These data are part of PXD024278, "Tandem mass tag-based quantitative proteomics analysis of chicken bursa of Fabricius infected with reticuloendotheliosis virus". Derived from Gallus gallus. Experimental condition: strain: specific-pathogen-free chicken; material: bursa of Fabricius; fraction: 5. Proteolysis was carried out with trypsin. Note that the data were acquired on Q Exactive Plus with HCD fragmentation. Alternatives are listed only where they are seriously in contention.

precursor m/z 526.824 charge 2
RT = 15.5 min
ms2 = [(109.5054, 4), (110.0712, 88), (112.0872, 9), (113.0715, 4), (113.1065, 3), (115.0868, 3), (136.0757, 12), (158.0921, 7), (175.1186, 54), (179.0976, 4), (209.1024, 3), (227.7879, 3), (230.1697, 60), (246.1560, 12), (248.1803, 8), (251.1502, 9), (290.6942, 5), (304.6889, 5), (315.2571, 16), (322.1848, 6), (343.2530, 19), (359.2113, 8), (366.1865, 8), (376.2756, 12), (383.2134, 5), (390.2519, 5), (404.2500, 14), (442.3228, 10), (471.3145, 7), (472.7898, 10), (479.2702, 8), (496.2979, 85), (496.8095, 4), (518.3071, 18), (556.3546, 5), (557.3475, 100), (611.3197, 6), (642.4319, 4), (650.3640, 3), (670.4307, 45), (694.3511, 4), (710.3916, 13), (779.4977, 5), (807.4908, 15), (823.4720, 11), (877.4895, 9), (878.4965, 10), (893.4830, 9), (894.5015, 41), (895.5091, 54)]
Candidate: (+229.16)-IVDLHAR, 0.70 or (+229.16)-LVDLHAR, 0.30
The sequence fits with Ile and with Leu.
Fragment annotation (best match):
110.0712,imm(H)
112.0872,imm(R-17)
158.0921,y(1)-17
175.1186,y(1)
209.1024,internal HA
230.1697,whole tag
246.1560,y(2)
251.1502,internal LH
315.2571,a(1)
322.1848,internal LHA
343.2530,b(1)
366.1865,y(3)-17
383.2134,y(3)
404.2500,b(5)^2+
442.3228,b(2)
479.2702,y(4)-17
496.2979,y(4)
518.3071,precursor-17^2+
557.3475,b(3)
611.3197,y(5)
670.4307,b(4)
710.3916,y(6)
779.4977,a(5)
807.4908,b(5)